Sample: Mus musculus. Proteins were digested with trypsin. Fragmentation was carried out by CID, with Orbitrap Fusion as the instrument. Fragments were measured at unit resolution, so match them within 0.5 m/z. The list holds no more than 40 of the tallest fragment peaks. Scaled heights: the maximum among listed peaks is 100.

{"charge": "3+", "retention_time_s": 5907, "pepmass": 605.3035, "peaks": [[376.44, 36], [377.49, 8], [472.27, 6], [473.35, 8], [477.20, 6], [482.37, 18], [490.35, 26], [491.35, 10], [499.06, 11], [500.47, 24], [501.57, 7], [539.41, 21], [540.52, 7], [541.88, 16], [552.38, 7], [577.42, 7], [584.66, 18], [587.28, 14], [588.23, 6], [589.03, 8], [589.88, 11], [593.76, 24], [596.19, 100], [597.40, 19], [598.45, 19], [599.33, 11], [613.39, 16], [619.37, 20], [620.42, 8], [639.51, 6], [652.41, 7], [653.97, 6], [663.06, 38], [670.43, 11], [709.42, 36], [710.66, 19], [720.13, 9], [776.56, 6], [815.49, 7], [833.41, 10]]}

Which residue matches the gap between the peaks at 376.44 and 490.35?
The gap equals 113.91 and corresponds to asparagine (N), which has a residue mass of 114.04.

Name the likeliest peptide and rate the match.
{"DEMHAQLQELENK[TMT6plex]": "99%"}

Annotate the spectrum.
y1 at 376.44, y2 at 490.35, y3 at 619.37, b9++ at 541.88, b11++ at 663.06, y2-NH3 at 473.35, y11-H2O++ at 776.56, b11-H2O++ at 653.97, b12++ or y10++ at 720.13, y1 isotope at 377.49, y2 isotope at 491.35, y3 isotope at 620.42

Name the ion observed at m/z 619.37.
m/z 619.37 is identified as y3, representing the last 3 residues (ENK), charge 1+.

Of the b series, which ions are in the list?
b9 and b11.

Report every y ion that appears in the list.
y1, y2 and y3.